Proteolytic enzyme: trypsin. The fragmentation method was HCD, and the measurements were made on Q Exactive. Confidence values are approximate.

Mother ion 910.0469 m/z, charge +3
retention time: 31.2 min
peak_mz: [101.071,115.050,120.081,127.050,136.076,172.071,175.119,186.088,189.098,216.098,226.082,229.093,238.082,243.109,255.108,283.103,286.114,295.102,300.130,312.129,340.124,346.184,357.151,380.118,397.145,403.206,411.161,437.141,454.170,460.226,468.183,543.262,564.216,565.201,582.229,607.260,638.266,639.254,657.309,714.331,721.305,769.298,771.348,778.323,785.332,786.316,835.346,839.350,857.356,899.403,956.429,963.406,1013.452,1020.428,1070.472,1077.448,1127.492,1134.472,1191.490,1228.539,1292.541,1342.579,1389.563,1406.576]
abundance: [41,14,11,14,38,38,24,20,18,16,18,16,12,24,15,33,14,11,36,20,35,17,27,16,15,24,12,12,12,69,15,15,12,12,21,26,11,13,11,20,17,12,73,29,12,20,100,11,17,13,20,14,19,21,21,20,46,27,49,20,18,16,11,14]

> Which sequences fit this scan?
GNQGGGQGFAGNNYNTGGGGQGGNM[+15.9949]GGGNR
Estimated probability: 0.99
Alternative assignments: nothing close

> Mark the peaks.
y(1)	175.119
y(3)	346.184
y(4)	403.206
y(5)	460.226
y(6)	607.260
y(7)	721.305
y(8)	778.323
y(9)	835.346
y(10)	963.406
y(11)	1020.428
y(12)	1077.448
y(13)	1134.472
y(14)	1191.490
y(15)	1292.541
y(16)	1406.576
y(17)^2+	785.332
b(2)	172.071
b(3)	300.130
b(4)	357.151
y(6)-64	543.262
y(7)-64	657.309
y(8)-64	714.331
y(9)-64	771.348
y(10)-64	899.403
y(11)-64	956.429
y(12)-64	1013.452
y(13)-64	1070.472
y(14)-64	1127.492
y(15)-64	1228.539
y(16)-64	1342.579
y(16)-17	1389.563
b(3)-17	283.103
b(4)-17	340.124
b(5)-17	397.145
b(6)-17	454.170
b(7)-17	582.229
b(8)-18	638.266
b(8)-17	639.254
b(9)-17	786.316
b(10)-17	857.356
GG internal	115.050
QG internal	186.088
NT internal	216.098
NN internal	229.093
NQ internal	243.109
GNN internal	286.114
imm(Q)	101.071
imm(F)	120.081
imm(Y)	136.076

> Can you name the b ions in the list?
b2, b3 and b4.

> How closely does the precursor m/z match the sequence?
The deviation from the calculated m/z of 910.0469 is 0.0 ppm.

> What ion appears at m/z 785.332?
The identity of the m/z 785.332 peak is y(17)^2+: the last 17 residues (YNTGGGGQGGNMGGGNR), charge 2+.

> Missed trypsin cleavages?
None.